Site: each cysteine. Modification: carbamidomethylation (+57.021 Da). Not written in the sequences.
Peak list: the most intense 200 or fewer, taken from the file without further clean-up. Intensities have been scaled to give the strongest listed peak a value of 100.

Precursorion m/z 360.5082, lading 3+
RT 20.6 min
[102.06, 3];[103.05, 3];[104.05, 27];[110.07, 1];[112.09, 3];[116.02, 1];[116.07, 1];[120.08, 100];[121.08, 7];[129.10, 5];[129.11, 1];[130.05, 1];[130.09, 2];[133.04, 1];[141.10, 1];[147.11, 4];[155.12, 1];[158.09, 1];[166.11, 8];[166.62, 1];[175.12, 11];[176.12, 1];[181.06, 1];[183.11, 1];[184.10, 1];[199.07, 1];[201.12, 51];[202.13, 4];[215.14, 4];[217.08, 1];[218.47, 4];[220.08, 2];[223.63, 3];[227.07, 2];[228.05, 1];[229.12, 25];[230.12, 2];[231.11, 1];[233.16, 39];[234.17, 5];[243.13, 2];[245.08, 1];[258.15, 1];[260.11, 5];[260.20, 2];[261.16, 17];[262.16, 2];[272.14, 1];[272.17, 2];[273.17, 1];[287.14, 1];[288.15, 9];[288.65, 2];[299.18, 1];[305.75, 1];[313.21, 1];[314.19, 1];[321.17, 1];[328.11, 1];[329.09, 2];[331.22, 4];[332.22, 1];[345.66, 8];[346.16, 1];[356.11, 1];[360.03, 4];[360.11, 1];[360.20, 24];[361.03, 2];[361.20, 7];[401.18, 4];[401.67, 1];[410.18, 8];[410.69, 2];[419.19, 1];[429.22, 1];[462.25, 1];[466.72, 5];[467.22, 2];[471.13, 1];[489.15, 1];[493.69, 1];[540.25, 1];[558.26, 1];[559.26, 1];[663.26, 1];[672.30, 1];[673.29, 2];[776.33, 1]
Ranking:
1. FLEN[Deamidated]EDRR (0.99)
PTMs: deamidation on N4 | Calculated monoisotopic mass: 1078.5043 Da | Precursor error: -1.4 ppm | Intensity explained: 58% | Order taken from the database: none
Explained peaks:
102.06  imm E
112.09  imm R-NH3
120.08  imm F
121.08  imm F 13C
129.11  imm R
158.09  y1-NH3+
166.11  y2++
166.62  y2++ 13C
175.12  y1+
176.12  y1+ 13C
215.14  internal LE-CO
217.08  internal EN[Deamidated]-CO
223.63  y3++
227.07  internal EN[Deamidated]-H2O
233.16  a2+
234.17  a2+ 13C
243.13  internal LE
245.08  internal EN[Deamidated]
261.16  b2+
262.16  b2+ 13C
288.15  y4++
288.65  y4++ 13C
313.21  y2-H2O+
314.19  y2-NH3+
331.22  y2+
332.22  y2+ 13C
345.66  y5++
346.16  y5++ 13C
360.11  internal N[Deamidated]ED
401.18  y6-H2O++
410.18  y6++
410.69  y6++ 13C
429.22  y3-NH3+
466.72  y7++
467.22  y7++ 13C
489.15  internal EN[Deamidated]ED
558.26  y4-NH3+
672.30  y5-H2O+
673.29  y5-NH3+

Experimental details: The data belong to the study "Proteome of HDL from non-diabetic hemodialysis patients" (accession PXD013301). Organism of origin: Homo sapiens. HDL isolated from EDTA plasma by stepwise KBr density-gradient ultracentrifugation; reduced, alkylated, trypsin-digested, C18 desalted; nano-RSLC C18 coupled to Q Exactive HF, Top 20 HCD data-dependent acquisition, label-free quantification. The peptides come from proteins digested with trypsin.